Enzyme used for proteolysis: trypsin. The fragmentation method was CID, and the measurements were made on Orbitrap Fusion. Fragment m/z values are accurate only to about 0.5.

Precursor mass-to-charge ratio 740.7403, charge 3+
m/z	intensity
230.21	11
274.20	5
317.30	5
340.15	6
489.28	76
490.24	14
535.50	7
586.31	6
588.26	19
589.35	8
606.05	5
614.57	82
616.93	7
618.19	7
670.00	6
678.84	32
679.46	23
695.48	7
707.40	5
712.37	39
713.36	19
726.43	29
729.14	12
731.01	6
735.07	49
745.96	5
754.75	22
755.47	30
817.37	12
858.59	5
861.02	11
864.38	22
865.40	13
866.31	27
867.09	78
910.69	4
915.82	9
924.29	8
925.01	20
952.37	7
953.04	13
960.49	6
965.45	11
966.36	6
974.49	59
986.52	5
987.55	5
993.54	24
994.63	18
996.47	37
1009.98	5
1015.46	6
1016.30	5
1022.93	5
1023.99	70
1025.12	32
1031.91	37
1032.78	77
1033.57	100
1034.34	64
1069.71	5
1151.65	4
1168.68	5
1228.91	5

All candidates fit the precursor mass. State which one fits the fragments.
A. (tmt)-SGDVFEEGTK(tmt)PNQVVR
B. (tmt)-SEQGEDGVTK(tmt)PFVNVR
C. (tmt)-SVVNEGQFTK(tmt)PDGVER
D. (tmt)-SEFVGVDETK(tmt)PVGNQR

A fits best. A count of matched b and y ions gives 21 for A, 8 for B, 4 for C and 4 for D.

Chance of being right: 99%
Ion assignments:
ion	m/z
y2	274.20
b1	317.30
b3	489.28
b3 13C	490.24
y7^2+	535.50
y8^2+	586.31
b4	588.26
b4 13C	589.35
y9^2+	614.57
y10-H2O^2+	670.00
y10^2+	678.84
a5	707.40
y6	712.37
y6 13C	713.36
p-H2O^3+	735.07
b10-H2O^2+	745.96
b10^2+	754.75
y12^2+	817.37
b6	864.38
b6 13C	865.40
y13^2+	866.31
b14^2+	974.49
b7	993.54
b7 13C	994.63
b15^2+	1023.99
y7	1069.71
b9	1151.65